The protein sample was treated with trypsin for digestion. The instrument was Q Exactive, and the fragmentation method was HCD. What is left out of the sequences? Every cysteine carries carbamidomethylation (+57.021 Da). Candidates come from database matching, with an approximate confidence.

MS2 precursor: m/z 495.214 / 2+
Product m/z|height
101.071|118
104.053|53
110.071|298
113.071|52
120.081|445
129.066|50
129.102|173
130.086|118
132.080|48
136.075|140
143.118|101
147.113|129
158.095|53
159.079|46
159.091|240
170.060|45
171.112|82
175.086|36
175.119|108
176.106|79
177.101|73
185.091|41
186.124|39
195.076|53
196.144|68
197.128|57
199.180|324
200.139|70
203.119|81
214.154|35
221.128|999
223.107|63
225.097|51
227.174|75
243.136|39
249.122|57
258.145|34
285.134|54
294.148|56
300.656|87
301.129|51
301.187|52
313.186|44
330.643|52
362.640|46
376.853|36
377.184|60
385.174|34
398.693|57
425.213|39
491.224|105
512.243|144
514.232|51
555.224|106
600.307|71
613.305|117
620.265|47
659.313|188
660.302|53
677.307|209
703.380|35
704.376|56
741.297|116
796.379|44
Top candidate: TFWNM[Oxidation]M[Oxidation]K
Match probability: 98%
Modified residues: oxidation on M5 and oxidation on M6
Elemental formula: C44H64N10O12S2
Explained intensity: 44%
Cleavages seen: 4 of 6
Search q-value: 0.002
Observed mass: 988.413 Da
Identified fragments:
Imm-M	104.053
Imm-F	120.081
y1-H2O+	129.102
y1-NH3+	130.086
y1+	147.113
Imm-W	159.091
a2+	221.128
b2+	249.122
y2+	294.148
y5-NH3++	362.640
y3-CH4SO+	377.184
y4-CH4SO+	491.224
y4+	555.224
y5-CH4SO+	677.307
y5+	741.297